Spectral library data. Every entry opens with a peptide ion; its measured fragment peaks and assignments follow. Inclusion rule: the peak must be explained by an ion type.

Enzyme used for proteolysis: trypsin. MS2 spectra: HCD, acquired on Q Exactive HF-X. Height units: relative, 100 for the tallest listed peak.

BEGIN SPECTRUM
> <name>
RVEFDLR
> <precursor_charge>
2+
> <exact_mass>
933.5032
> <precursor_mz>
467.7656
#m/z (Th)	intensity	ion
112.088	3	R-NH3 immonium
120.083	6	F immonium
157.112	2	y1-H2O
158.095	4	y1-NH3
175.121	16	y1
201.127	3	int(VE-CO)
229.122	2	int(VE)
271.181	6	y2-NH3
288.207	100	y2
368.198	2	b3-NH3
385.224	4	b3
459.251	4	parent-NH3++
532.296	2	b4
550.310	2	y4
630.298	10	b5-NH3
647.324	71	b5
679.351	2	y5
760.410	2	b6
778.425	4	y6
END SPECTRUM
Probability correct: 0.99

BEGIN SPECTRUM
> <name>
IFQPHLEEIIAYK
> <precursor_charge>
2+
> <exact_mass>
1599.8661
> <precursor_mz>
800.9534
#m/z (Th)	intensity	ion
101.073	85	Q immonium
120.083	59	F immonium
129.104	67	y1-H2O
130.088	26	y1-NH3
136.078	47	Y immonium
147.115	64	y1
233.168	67	a2
261.163	59	b2
310.181	46	y2
381.219	33	y3
389.224	33	b3
558.319	34	y9++
606.844	74	y10++
661.867	22	y11-H2O++
662.365	51	y11-NH3++
719.385	26	int(PHLEEI)
736.431	18	y6
865.487	24	y7
960.560	17	y8-H2O
978.567	27	y8
994.511	17	b8
1107.595	21	b9
1115.618	16	y9
1212.678	100	y10
END SPECTRUM
Probability correct: 0.99

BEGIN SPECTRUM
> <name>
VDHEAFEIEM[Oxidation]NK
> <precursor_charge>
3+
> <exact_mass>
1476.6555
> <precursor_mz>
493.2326
#m/z (Th)	intensity	ion
102.057	41	E immonium
104.055	51	M immonium
110.073	15	H immonium
120.083	100	F immonium
129.104	47	y1-H2O
130.088	17	y1-NH3
147.115	30	y1
261.159	23	y2
352.165	13	b3
408.196	23	y3
461.245	10	int(AFEI)
473.241	20	y4-CH4SO
481.214	20	b4
519.231	24	y4-H2O
537.241	58	y4
552.249	54	b5
586.329	18	y5-CH4SO
650.328	41	y5
699.320	34	b6
761.364	11	y6-H2O
779.373	9	y6
828.363	28	b7
END SPECTRUM
Probability correct: 0.99